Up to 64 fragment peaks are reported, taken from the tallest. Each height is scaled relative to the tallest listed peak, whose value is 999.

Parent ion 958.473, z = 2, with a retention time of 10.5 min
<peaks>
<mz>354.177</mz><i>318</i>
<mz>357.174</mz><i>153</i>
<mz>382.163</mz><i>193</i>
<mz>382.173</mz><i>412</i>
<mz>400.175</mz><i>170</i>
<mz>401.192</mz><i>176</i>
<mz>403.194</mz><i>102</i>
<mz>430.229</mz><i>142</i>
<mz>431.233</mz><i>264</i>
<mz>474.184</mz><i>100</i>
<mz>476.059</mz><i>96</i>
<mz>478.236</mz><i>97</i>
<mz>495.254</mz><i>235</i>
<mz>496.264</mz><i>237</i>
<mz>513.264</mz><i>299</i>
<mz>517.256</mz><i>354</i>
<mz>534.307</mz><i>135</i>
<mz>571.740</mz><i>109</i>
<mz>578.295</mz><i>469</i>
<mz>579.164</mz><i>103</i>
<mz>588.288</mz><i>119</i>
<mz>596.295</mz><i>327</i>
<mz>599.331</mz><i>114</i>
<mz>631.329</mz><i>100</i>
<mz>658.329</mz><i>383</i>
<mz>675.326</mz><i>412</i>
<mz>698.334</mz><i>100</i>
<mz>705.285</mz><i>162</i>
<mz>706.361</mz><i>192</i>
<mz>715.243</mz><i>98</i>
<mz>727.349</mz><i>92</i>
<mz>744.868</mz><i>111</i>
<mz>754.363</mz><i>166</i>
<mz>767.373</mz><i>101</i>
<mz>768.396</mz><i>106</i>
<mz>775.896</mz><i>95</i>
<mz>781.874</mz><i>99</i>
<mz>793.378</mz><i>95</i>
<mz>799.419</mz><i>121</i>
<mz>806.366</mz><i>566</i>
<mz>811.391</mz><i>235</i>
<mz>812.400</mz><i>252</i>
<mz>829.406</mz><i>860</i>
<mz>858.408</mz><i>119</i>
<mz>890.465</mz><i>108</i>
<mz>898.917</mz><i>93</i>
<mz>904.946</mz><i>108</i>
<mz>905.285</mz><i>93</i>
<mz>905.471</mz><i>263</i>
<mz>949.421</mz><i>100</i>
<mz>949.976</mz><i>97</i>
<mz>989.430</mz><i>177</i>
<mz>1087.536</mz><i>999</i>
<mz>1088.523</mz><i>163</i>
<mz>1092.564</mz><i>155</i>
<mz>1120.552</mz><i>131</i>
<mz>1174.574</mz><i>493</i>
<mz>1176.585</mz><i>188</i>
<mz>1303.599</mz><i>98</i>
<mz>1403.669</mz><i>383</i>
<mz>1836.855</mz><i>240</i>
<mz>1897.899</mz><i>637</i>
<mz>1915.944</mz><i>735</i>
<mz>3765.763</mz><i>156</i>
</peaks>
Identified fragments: y4 = 430.229, y5 = 517.256, y6 = 588.288, y7 = 675.326, y8 = 806.366, y11 = 1087.536, y12 = 1174.574, y14 = 1403.669, b4 = 400.175, b5 = 513.264, b8 = 829.406, y16-18(2+) = 799.419, b4-18 = 382.173, b5-18 = 495.254, b6-18 = 596.295, b8-18 = 811.391, b11-18 = 1092.564
Proposed peptide: GENVLTQSPAIMSASPGEK
Chance of being right: 60%
Also possible: (+57.02)-ENVLTQSPAIMSASPGEK 15%; E(+57.02)NVLTQSPAIMSASPGEK 10%
Precursor neutral mass: 1914.931 Da

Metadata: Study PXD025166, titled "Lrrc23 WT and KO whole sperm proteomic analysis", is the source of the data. The sample material stems from Mus musculus. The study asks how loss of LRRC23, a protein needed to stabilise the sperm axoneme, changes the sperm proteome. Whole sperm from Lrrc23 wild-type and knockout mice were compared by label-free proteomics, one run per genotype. Sample conditions: material: sperm; genotype: Lrrc23 knockout; extract: urea lysate, trypsin digest. Proteins were cut into peptides with trypsin. The instrument in this experiment was timsTOF Pro.